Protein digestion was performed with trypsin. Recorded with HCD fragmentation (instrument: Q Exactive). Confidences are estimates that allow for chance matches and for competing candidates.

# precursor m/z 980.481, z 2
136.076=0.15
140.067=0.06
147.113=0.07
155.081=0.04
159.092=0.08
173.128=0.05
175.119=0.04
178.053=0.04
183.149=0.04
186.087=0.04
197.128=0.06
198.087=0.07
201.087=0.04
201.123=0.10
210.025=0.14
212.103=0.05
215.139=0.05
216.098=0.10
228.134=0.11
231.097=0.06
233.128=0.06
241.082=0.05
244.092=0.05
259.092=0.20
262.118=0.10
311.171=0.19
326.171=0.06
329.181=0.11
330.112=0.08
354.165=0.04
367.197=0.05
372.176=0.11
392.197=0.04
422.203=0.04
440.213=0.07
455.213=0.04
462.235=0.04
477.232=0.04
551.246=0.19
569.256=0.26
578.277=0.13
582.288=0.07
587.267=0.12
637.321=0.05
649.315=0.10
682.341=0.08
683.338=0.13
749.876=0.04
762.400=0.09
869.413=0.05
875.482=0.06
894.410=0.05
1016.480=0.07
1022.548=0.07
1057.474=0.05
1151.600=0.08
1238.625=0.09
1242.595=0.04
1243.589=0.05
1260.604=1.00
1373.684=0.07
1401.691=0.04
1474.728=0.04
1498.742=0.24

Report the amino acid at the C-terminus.
Lysine, written K.

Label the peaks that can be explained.
147.113 = y_1 +K; 367.197 = y_3 +YG; 582.288 = y_5 +SQ; 683.338 = y_6 +T; 869.413 = y_7 +W; 1016.480 = y_8 +F; 1260.604 = y_10 +PF; 1373.684 = y_11 +I; 1474.728 = y_12 +T; 259.092 = b_2 +EE; 372.176 = b_3 +I; 587.267 = b_5 +NT; 1242.595 = y_10-H2O; 241.082 = b_2-H2O; 354.165 = b_3-H2O; 569.256 = b_5-H2O; 682.341 = b_6-H2O; 231.097 = a_2; 197.128 = internal-TI-H2O; 198.087 = internal-NT-H2O; 215.139 = internal-TI; 216.098 = internal-NT; 228.134 = internal-IN; 311.171 = internal-INT-H2O; 329.181 = internal-INT; 392.197 = internal-PFF; 578.277 = internal-PFFW; 136.076 = Y immonium; 159.092 = W immonium; 1243.589 = y_10-H2O isotope

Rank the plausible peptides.
EEINTIPFFWTSQYGK (99%)

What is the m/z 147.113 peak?
The peak at m/z 147.113 comes from y_1, that is, the last residue (K), charge 1+.

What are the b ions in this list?
b2, b3 and b5.